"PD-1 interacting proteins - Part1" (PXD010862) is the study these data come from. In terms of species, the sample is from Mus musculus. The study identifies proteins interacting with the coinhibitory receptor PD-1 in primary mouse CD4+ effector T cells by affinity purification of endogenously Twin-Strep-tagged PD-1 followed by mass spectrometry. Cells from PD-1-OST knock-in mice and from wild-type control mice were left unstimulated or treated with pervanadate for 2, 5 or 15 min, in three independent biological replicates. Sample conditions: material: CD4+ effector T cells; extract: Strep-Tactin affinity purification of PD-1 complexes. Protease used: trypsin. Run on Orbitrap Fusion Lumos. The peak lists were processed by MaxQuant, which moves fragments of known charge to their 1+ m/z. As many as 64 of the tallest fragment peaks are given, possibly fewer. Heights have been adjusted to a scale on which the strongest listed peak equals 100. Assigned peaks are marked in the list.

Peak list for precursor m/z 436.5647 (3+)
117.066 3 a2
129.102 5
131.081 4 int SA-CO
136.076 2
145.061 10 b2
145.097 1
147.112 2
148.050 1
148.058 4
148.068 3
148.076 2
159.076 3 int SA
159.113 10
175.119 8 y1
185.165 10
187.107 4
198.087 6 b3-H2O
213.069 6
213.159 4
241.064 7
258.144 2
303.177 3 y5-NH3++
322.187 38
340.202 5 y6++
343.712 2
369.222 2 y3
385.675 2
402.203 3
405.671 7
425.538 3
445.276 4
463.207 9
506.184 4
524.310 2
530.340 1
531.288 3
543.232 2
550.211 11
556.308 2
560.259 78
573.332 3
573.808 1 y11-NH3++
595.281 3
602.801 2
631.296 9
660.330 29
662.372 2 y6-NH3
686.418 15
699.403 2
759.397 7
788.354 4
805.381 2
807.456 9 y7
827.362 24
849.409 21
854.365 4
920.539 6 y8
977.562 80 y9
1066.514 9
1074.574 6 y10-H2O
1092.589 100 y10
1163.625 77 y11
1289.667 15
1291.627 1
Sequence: GSADGLQGPRPPR 0.99
Modified residues: none
Chemical formula: C54H90N20O18
Theoretical neutral mass: 1306.6742 Da
Error: -1.5 ppm
Explained intensity: 46%
Bonds covered: 8 of 12
From protein: Programmed cell death protein 1 (Pdcd1, Q02242)
Protein positions: 266-278
Taxon: Mus musculus
Stretches of unproven order: G1-S2, G8-R10